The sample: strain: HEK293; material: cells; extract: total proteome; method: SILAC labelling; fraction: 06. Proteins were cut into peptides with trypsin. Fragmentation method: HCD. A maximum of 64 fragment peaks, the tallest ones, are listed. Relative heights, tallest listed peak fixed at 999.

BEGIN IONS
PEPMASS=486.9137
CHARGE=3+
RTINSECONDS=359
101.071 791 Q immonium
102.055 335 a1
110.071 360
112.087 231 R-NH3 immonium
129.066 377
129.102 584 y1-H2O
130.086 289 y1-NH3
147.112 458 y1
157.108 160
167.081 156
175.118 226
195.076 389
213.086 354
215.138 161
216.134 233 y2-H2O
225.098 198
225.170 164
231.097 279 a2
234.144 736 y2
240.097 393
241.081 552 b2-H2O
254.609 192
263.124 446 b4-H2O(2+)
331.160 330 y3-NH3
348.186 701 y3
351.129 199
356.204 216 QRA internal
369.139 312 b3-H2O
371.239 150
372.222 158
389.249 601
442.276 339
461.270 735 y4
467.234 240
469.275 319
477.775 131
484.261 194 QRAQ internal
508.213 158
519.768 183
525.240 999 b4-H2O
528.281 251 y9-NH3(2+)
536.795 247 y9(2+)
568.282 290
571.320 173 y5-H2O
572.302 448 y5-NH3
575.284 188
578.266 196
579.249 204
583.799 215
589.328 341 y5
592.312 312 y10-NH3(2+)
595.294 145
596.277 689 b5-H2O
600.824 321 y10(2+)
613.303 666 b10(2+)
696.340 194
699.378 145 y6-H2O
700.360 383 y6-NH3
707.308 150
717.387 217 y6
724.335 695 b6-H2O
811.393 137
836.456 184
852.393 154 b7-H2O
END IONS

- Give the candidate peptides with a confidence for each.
  EEQRAQQQLNSK [99%]

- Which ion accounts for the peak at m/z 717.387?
  m/z 717.387, ion y6, the last 6 residues (QQLNSK), charge 1+.